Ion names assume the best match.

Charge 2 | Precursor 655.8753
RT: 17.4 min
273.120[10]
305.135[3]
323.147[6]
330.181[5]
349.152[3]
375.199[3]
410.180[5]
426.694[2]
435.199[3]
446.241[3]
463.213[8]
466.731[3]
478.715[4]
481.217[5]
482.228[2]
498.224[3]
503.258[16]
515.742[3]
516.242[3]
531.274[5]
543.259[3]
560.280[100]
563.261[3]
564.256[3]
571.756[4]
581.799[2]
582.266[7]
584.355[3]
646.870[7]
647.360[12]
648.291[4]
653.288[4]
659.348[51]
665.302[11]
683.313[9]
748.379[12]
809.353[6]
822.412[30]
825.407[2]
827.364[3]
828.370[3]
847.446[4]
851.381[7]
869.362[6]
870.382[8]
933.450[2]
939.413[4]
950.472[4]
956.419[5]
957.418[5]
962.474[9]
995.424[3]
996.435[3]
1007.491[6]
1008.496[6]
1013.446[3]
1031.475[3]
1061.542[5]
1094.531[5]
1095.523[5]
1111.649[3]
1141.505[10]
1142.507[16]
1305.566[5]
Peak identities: 646.870 p-H2O 2+; 647.360 p-NH3 2+; 1111.649 y(10)
Leading candidate: QALEALERPGVK
Confidence: about even
Precursor neutral mass: 1309.736 Da
Likely interfering peptide: NAHSATTWSGQYVGGAEAR (3+, m/z 654.97): 323.147 b(3); 375.199 y(3); 410.180 b(4); 481.217 b(5); 503.258 y(5); 560.280 y(6); 582.266 b(6); 659.348 y(7); 683.313 b(7); 822.412 y(8); 950.472 y(9); 956.419 b(9); 1007.491 y(10); 1013.446 b(10); 1141.505 b(11)

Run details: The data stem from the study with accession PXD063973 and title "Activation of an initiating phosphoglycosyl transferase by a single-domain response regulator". This one is from Myxococcus xanthus DK 1622. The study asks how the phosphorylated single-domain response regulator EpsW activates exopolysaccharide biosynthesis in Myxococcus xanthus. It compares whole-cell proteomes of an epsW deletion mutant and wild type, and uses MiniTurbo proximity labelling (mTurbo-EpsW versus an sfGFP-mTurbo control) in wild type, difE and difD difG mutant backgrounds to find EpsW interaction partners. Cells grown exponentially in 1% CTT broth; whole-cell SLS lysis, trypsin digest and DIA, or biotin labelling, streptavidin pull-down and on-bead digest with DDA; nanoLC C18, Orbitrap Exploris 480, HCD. Experimental condition: strain: DK1622 background; material: cells. Protein digestion was performed with trypsin. Instrument = Orbitrap Exploris 480; fragmentation = HCD.